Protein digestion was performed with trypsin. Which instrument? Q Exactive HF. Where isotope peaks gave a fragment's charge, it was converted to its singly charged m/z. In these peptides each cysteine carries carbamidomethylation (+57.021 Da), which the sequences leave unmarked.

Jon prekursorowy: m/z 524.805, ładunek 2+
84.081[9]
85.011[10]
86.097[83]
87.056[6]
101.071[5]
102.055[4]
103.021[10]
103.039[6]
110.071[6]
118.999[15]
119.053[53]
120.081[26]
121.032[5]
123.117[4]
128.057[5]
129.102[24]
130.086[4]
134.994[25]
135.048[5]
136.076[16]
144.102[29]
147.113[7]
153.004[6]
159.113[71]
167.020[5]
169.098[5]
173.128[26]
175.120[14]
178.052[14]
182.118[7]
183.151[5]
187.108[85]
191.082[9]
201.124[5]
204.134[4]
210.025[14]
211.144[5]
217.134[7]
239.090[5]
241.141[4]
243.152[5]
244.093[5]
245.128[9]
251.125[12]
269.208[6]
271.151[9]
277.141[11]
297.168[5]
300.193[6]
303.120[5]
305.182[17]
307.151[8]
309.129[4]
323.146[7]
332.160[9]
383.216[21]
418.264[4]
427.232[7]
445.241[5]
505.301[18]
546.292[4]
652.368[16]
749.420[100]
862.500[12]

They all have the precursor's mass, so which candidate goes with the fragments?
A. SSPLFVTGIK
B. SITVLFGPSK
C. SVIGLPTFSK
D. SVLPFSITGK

The answer is SVLPFSITGK, option D. Series b and y, matched ions: 2 for A, 2 for B, 5 for C and 10 for D.

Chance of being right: 0.99
Interpreted peaks: 84.081 = immonium K-17, 86.097 = immonium L/I, 120.081 = immonium F, 129.102 = y1-18, 130.086 = y1-17, 147.113 = y1, 159.113 = a2, 169.098 = b2-18, 173.128 = int. SI-28, 183.151 = int. LP-28, 187.108 = b2, 201.124 = int. SI, 204.134 = y2, 211.144 = int. LP, 217.134 = int. PF-28, 245.128 = int. PF, 300.193 = b3, 305.182 = y3, 332.160 = int. PFS, 418.264 = y4, 505.301 = y5, 546.292 = int. PFSIT, 652.368 = y6, 749.420 = y7, 862.500 = y8